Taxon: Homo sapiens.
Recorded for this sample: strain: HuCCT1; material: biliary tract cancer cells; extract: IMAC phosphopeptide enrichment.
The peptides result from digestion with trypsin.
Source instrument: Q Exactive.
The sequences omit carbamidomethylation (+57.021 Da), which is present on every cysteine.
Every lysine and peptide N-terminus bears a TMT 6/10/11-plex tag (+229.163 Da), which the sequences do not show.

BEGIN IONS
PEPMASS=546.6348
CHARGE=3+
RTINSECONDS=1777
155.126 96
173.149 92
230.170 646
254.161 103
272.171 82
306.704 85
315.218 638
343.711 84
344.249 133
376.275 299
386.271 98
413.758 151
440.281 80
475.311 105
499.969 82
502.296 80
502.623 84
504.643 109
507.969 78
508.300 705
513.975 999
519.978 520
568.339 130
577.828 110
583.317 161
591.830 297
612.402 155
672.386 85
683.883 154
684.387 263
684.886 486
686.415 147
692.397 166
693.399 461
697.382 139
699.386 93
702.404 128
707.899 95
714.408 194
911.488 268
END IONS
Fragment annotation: y_1 +K = 376.28, y_3++ +PR = 315.22, b_1 +R = 386.27, b_4 +AQE = 714.41, y_3-NH3 = 612.40, y_3-NH3++ = 306.70, y_5-H3PO4++ = 413.76, y_8-H3PO4++ = 577.83, b_2-NH3 = 440.28, b_3-NH3 = 568.34, b_4-NH3 = 697.38, b_6-H3PO4 = 911.49, a_4 = 686.42, prec-H3PO4+++ = 513.98, intact tag = 230.17
Leading candidate: RAQEQS(+79.97)PRK (prob. 0.99)
PTMs: phosphorylation on S6
Formula: C60[13C]8H119N20[15N]2O22P
Precursor error: +0.6 ppm
Protein's organism: Homo sapiens
Observed mass: 1636.883 Da
Residues the ladder does not order: A2-E4, Q5-S6, P7-R8